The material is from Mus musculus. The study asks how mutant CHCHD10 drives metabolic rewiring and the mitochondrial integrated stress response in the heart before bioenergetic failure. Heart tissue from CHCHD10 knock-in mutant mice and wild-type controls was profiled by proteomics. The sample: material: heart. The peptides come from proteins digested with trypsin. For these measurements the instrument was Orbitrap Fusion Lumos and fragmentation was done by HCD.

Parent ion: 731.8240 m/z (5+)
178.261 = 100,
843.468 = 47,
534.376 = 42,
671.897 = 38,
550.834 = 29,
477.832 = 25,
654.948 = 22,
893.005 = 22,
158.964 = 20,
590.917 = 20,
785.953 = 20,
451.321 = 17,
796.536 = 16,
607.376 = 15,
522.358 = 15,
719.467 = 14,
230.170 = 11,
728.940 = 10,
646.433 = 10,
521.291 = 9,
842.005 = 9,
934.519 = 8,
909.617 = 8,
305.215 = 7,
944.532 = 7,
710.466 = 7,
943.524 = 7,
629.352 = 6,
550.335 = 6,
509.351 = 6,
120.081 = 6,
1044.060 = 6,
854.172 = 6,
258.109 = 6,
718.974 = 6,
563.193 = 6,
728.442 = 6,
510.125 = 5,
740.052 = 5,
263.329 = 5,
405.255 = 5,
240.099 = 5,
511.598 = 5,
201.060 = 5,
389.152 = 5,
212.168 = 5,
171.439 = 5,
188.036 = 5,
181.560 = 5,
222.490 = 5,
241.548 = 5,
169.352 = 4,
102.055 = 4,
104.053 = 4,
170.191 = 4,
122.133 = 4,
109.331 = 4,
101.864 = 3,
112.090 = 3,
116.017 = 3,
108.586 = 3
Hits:
#1 [+304.2071]-SEFK[+304.2071]LELDDVTSNMEQIIK[+304.2071]AK[+304.2071] [0.99]
Elemental formula: C138[13C]28H276N30[15N]8O49S; Matched intensity: 59%; Measured neutral mass: 3654.084 Da; Order not shown by the fragments: S1-E2, F3-K4
Fragment ions: 451.321: y1; 522.358: y2; 477.832: y3^2; 534.376: y4^2; 590.917: y5^2; 654.948: y6^2; 719.467: y7^2; 842.005: y9^2; 521.291: b2; 550.834: b4^2; 607.376: b5^2; 671.897: b6^2; 728.442: b7^2; 785.953: b8^2; 843.468: b9^2; 893.005: b10^2; 943.524: b11^2; 1044.060: b13^2; 646.433: y6-17^2; 710.466: y7-18^2; 934.519: b11-18^2; 240.099: int EQ-18; 258.109: int EQ; 389.152: int MEQ; 102.055: imm. E; 104.053: imm. M; 120.081: imm. F; 305.215: whole tag